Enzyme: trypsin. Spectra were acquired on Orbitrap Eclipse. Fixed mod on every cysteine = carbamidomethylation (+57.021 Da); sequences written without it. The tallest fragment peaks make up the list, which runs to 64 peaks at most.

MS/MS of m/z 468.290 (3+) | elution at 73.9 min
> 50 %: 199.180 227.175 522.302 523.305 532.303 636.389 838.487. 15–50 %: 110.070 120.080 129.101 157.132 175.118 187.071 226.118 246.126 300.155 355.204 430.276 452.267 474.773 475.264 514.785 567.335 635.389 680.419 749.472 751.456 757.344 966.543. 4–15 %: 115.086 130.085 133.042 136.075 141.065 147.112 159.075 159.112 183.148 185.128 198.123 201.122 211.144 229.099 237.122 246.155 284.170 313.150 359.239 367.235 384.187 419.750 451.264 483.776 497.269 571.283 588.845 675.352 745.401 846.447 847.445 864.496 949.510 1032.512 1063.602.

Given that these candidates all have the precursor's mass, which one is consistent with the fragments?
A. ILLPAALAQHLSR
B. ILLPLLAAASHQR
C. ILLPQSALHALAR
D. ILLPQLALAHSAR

C (ILLPQSALHALAR). How many b and y ions match? 7 for A, 7 for B, 16 for C and 10 for D.

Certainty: 99%
Peak assignments: 175.118 (y1) | 246.155 (y2) | 359.239 (y3) | 430.276 (y4) | 567.335 (y5) | 284.170 (y5²⁺) | 680.419 (y6) | 751.456 (y7) | 838.487 (y8) | 419.750 (y8²⁺) | 966.543 (y9) | 483.776 (y9²⁺) | 1063.602 (y10) | 532.303 (y10²⁺) | 355.204 (y10³⁺) | 588.845 (y11²⁺) | 227.175 (b2) | 949.510 (y9-NH3) | 474.773 (y9-H2O²⁺) | 475.264 (y9-NH3²⁺) | 199.180 (a2) | 141.065 (int SA-H2O) | 157.132 (int AL-CO) | 159.075 (int SA) | 183.148 (int LP-CO) | 185.128 (int AL) | 198.123 (int PQ-CO) | 211.144 (int LP) | 226.118 (int PQ) | 313.150 (int PQS) | 384.187 (int PQSA) | 497.269 (int PQSAL) | 110.070 (Imm-H)